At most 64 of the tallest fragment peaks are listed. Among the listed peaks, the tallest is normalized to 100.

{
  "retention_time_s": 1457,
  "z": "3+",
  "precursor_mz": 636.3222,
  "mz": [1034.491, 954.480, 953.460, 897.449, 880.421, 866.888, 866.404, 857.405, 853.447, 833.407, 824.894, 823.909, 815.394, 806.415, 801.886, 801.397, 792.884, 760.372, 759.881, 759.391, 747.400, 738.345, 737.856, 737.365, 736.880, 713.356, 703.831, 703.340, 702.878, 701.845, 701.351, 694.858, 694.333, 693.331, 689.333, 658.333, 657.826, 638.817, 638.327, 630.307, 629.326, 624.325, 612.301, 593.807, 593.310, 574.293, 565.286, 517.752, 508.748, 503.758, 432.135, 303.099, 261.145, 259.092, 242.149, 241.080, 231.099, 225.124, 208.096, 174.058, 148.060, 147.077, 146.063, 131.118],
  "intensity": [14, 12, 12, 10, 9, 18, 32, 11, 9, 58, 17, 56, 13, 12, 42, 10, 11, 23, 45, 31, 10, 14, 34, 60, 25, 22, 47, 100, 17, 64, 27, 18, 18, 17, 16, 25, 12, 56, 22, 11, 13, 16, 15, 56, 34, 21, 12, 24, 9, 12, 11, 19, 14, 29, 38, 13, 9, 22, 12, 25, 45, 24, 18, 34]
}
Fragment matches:
148.060  y1 +E
261.145  y2 +L
953.460  y8
833.407  y14 2+
897.449  y15 2+ +Q
242.149  b2 +IQ
853.447  b7
638.327  b11 2+
694.858  b12 2+ +L
759.391  b13 2+ +E
823.909  b14 2+ +E
824.894  y14-NH3 2+
225.124  b2-NH3
629.326  b11-H2O 2+
815.394  b14-NH3 2+
630.307  precursor-H2O 3+
713.356  internal PRTQET
Best hit: IQPRTQETPSHLEELE
Assignment confidence: very strong, 99%
Lower-ranked matches: n/a
PTMs: none
Chemical formula: C81H131N23O30
Monoisotopic mass: 1905.9432 Da
Precursor mass error: +0.8 ppm
Explained intensity: 26%
Organism: Homo sapiens
Measured neutral mass: 1905.945 Da
Order taken from the database: P3-E7, P9-H11

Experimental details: The sample analysed here came from Homo sapiens. No digest: the peptides were measured without adding a protease. MS/MS acquired on Q Exactive HF.